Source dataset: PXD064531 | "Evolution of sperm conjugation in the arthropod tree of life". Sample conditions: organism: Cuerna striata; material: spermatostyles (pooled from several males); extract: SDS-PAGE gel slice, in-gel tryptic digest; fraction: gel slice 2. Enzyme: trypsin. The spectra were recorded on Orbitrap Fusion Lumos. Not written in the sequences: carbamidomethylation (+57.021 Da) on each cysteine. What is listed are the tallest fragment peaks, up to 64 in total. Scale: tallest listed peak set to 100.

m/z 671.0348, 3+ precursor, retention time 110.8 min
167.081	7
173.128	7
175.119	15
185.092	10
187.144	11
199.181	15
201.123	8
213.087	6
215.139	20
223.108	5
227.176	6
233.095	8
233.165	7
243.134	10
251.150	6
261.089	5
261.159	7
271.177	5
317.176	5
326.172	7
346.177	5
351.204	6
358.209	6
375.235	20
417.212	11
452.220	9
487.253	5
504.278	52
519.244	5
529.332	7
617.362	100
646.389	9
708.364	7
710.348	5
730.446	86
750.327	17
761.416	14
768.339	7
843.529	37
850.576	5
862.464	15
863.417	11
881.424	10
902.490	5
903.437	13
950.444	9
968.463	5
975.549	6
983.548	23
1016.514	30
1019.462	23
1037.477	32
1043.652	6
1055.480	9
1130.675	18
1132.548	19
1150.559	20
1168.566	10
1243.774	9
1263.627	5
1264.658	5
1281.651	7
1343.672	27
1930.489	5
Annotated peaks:
mz,ion
175.119,y1 +R
375.235,y3 +SI
504.278,y4 +E
617.362,y5 +I
730.446,y6 +I
843.529,y7 +L
1043.652,y9 +SL
1130.675,y10 +S
1243.774,y11 +L
261.089,b2 +EM
768.339,b6
881.424,b7 +L
968.463,b8 +S
1055.480,b9 +S
1168.566,b10 +L
1281.651,b11 +L
862.464,b15 2+
271.177,y2-NH3
358.209,y3-NH3
487.253,y4-NH3
750.327,b6-H2O
863.417,b7-H2O
950.444,b8-H2O
1037.477,b9-H2O
519.244,b9-H2O 2+
1150.559,b10-H2O
1263.627,b11-H2O
233.095,a2
173.128,int(LS-CO)
199.181,int(LL-CO)
201.123,int(LS)
215.139,int(EL-CO)
227.176,int(LL)
243.134,int(EL)
251.150,int(HL)
Proposed peptide: EMELQHLSSLLIIESIR
Conf.: 0.99
PTMs: none | Chemical formula: C88H151N23O28S | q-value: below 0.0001 | Neutral mass: 2010.083 Da | Stretches of unproven order: E1-M2, E3-H6